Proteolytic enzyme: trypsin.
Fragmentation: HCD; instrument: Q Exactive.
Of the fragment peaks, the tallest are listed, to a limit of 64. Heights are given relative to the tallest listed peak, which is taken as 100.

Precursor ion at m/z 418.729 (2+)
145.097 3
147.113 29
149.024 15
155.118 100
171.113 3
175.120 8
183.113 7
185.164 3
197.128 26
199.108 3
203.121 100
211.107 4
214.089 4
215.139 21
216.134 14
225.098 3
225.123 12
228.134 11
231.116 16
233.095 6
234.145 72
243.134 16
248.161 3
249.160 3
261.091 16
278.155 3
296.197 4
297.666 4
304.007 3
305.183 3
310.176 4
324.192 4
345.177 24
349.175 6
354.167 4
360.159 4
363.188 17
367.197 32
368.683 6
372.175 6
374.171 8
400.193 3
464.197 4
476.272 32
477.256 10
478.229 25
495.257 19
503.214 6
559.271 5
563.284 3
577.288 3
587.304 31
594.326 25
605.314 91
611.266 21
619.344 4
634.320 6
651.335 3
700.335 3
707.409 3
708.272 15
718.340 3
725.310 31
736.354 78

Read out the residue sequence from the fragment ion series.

The precursor is at m/z 418.729, its charge is 2+, and its neutral mass is 835.443 Da.

y series, reading in from the C-terminus, initial value water plus a proton (19.018):
y1 147.113: +128.095 = K
y2 310.176: +163.063 = Y
y3 367.197: +57.021 = G
y4 495.257: +128.060 = Q
y5 594.326: +99.069 = V
y6 707.409: +113.083 = L/I
Beyond the last y ion, up to the whole peptide (MH+): 129.04 = E

Answer: the peptide is ELVQGYK, with calculated mass 835.444 Da. Caveat: nothing in these steps tells L from I.

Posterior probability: 0.99
Peak assignments: 367.197 = y3, 147.113 = y1, 594.326 = y5, 478.229 = y4-NH3, 215.139 = a2, 495.257 = y4, 243.134 = b2, 225.123 = b2-H2O, 310.176 = y2, 324.192 = b3-H2O, 297.666 = y5^2+, 707.409 = y6
Apparently also in the isolation window: INFDDSK, 2+, precursor 419.70. Ions: 228.134 = b2, 234.145 = y2, 349.175 = y3, 464.197 = y4, 611.266 = y5, 725.310 = y6